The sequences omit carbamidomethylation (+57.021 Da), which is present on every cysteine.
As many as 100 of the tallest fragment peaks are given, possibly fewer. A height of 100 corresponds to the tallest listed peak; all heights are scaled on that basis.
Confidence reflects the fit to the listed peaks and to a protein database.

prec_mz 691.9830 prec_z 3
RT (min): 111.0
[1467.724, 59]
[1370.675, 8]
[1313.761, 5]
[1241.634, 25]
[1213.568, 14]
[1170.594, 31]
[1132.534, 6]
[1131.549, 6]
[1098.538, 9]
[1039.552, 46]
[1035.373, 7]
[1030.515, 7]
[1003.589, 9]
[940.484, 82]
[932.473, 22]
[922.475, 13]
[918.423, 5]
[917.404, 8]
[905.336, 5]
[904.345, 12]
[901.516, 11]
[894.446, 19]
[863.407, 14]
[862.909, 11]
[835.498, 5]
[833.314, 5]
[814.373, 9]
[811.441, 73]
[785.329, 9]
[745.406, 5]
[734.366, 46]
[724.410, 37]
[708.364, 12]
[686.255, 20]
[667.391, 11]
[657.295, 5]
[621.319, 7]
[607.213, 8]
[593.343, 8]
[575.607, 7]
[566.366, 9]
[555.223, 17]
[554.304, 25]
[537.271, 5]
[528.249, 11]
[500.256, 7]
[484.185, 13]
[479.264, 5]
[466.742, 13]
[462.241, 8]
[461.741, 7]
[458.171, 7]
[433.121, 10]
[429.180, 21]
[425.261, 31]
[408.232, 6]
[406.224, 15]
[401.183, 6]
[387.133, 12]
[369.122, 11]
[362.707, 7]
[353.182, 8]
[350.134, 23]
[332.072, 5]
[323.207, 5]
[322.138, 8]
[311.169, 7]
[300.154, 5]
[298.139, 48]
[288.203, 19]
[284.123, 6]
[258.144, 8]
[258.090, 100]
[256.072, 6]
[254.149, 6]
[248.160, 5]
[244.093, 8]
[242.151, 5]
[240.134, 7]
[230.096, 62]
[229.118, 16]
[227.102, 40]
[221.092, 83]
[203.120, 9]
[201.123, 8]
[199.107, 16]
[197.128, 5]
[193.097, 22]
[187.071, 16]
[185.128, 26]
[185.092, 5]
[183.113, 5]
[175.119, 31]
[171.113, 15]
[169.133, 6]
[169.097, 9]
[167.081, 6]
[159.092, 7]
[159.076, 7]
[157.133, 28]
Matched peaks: 175.119 is y1 +R; 288.203 is y2 +I; 425.261 is y3 +H; 554.304 is y4 +E; 667.391 is y5 +L; 724.410 is y6 +G; 362.707 is y6^2; 811.441 is y7 +S; 406.224 is y7^2; 940.484 is y8 +E; 1039.552 is y9 +V; 1170.594 is y10 +M; 1241.634 is y11 +A; 621.319 is y11^2; 1370.675 is y12 +E; 1467.724 is y13 +P; 734.366 is y13^2; 862.909 is y15^2 +PC; 575.607 is y15^3; 221.092 is b2 +YG; 350.134 is b3 +E; 607.213 is b5 +PC; 833.314 is b7 +PE; 904.345 is b8 +A; 408.232 is y3-17; 922.475 is y8-18; 461.741 is y8-18^2; 918.423 is y16-18^2; 429.180 is b4-18; 686.255 is b6-18; 193.097 is a2; 322.138 is a3; 159.076 is internal GE-28; 171.113 is internal GL; 187.071 is internal GE; 199.107 is internal EP-28; 201.123 is internal VE-28; 227.102 is internal EP; 229.118 is internal VE; 230.096 is internal PC-28; 240.134 is internal SGL-18; 258.090 is internal PC; 258.144 is internal SGL; 284.123 is internal GEP; 298.139 is internal PEA; 300.154 is internal GLE; 369.122 is internal EPC-18; 387.133 is internal EPC; 458.171 is internal CPEA; 484.185 is internal EPCP; 528.249 is internal PEAMV; 555.223 is internal PCPEA; 657.295 is internal PEAMVE; 462.241 is y8-18^2 13C; 863.407 is y15^2 13C
Possible peptides: {"YGEPCPEAMVESGLEHIR": "high, 99%"}
Molecular formula: C88H136N24O30S2; Precursor error: -1.2 ppm; Matched intensity: 76%; Backbone bonds with an ion: 15 of 17; Residues the ladder does not order: Y1-G2, P4-C5

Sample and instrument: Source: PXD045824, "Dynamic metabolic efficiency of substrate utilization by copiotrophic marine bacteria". Species in the dataset: Alteromonas macleodii and Ruegeria pomeroyi DSS-3. The sample: strain: DSS-3; material: cells; medium: glucose + acetate. The digest was prepared with trypsin. Data were collected on Orbitrap Fusion.